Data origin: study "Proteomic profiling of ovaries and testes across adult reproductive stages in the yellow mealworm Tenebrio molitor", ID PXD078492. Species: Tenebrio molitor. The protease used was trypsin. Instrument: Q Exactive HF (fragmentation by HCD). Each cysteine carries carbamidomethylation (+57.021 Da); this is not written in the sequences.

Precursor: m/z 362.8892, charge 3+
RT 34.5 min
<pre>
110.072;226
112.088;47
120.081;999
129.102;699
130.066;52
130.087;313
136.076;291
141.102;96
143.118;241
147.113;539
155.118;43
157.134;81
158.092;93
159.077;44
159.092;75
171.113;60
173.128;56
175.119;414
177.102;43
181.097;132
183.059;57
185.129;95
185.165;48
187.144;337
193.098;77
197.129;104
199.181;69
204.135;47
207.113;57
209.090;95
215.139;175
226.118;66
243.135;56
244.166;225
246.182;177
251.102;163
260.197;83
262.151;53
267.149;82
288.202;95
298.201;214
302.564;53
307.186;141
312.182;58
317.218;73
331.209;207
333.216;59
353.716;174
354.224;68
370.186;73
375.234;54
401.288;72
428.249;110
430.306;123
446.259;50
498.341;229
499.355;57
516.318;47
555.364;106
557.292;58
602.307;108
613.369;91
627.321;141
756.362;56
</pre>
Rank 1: KALQSLEGLK
Certainty: 90%
Modified residues: none
Error: +1.2 ppm
Share of listed intensity explained: 20%
Backbone bonds with an ion: 4 of 9
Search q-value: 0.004
Protein match: 40S ribosomal protein S19a (GEV33_007416, A0A8J6LIV2)
Protein positions: 102-111
Protein's organism: Tenebrio molitor
Neutral mass: 1085.646 Da
Residues the ladder does not order: K1-L6
Peaks accounted for: 147.113 [y1] | 260.197 [y2] | 317.218 [y3] | 446.259 [y4] | 129.102 [y1-H2O] | 130.087 [y1-NH3] | 428.249 [y4-H2O]